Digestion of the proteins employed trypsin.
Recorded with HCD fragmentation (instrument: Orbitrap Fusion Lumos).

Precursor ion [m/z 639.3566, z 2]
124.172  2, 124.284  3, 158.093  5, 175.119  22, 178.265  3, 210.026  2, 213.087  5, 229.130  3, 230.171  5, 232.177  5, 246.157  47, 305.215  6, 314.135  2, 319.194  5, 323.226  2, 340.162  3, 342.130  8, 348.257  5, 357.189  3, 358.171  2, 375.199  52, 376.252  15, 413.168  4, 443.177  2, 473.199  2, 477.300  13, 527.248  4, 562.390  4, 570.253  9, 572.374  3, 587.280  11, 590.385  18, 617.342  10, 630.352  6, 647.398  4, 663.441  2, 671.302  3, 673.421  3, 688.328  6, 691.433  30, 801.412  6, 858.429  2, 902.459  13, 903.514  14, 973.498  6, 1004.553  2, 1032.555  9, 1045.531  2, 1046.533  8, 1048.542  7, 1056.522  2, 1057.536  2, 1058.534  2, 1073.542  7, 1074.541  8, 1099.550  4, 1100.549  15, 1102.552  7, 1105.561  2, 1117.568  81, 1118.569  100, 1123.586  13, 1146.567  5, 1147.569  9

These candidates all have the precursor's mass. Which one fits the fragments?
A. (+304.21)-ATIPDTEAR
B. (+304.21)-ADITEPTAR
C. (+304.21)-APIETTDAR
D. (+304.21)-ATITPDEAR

(+304.21)-ATITPDEAR, choice D. Counting the matched b and y ions gives 11 for A, 5 for B, 5 for C and 13 for D.

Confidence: secure, 99%
Fragment annotation:
ion	m/z
y1-NH3	158.093
y1	175.119
PD internal	213.087
y2-NH3	229.130
y2	246.157
cleaved tag	305.215
TPD internal	314.135
PDE internal	342.130
a1	348.257
y3-H2O	357.189
y3-NH3	358.171
y3	375.199
b1	376.252
PDEA internal	413.168
TPDE internal	443.177
y4-NH3	473.199
b2	477.300
a3	562.390
y5-NH3	570.253
b3-H2O	572.374
y5	587.280
b3	590.385
precursor-H2O++	630.352
a4	663.441
y6-NH3	671.302
b4-H2O	673.421
y6	688.328
b4	691.433
y7	801.412
y8	902.459
b6	903.514
b7	1032.555